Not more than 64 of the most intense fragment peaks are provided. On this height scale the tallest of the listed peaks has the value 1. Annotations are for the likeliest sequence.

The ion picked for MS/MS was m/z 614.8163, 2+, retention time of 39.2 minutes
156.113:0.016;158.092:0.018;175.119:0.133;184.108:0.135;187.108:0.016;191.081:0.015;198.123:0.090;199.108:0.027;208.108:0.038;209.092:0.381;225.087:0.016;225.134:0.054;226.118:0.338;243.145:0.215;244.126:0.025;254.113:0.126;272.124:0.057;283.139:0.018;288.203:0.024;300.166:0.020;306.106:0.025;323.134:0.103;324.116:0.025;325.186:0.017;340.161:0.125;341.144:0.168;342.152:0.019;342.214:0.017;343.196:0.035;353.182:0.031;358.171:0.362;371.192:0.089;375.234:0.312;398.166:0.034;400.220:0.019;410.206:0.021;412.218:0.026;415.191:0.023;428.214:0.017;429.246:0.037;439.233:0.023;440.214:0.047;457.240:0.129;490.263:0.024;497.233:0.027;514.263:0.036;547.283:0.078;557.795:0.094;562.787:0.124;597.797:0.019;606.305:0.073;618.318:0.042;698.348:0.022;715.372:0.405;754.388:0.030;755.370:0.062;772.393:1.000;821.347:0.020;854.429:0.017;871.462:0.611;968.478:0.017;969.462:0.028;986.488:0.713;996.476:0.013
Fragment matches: y1-NH3 at 158.092 | y1 at 175.119 | b2-H2O at 225.134 | b2-NH3 at 226.118 | b2 at 243.145 | DVG internal at 272.124 | GPAG internal at 283.139 | y2 at 288.203 | VGPA internal at 325.186 | b3-H2O at 340.161 | b3-NH3 at 341.144 | KDV internal at 343.196 | b3 at 358.171 | y3 at 375.234 | KDVG internal at 400.220 | a4 at 429.246 | b4-H2O at 439.233 | b4-NH3 at 440.214 | b4 at 457.240 | y4 at 490.263 | b5-NH3 at 497.233 | b5 at 514.263 | y5 at 547.283 | y11^2 at 557.795 | precursor-NH3^2 at 606.305 | y6 at 618.318 | y7-NH3 at 698.348 | y7 at 715.372 | y8-H2O at 754.388 | y8-NH3 at 755.370 | y8 at 772.393 | y9-NH3 at 854.429 | y9 at 871.462 | y10-H2O at 968.478 | y10-NH3 at 969.462 | y10 at 986.488
Suggested sequence: NKDVGPAGDSLR
Posterior probability: 99%
Molecular formula: C50H85N17O19
Precursor error: -2.2 ppm
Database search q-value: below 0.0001
Protein match: Tellurite resistance protein (SPO2986, Q5LP64)
Protein positions: 84-95
Protein's organism: Ruegeria pomeroyi
Residues whose order the peaks leave open: none

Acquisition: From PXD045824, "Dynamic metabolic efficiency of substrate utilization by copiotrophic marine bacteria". The study's record names Alteromonas macleodii and Ruegeria pomeroyi DSS-3. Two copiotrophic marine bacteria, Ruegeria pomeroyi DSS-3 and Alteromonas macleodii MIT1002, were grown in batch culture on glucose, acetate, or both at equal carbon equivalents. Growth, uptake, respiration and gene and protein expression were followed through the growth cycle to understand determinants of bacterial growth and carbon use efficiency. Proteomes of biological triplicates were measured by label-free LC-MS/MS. Conditions of this sample: strain: DSS-3; material: cells; medium: acetate. The digestion used trypsin. Instrument for these spectra: Orbitrap Fusion.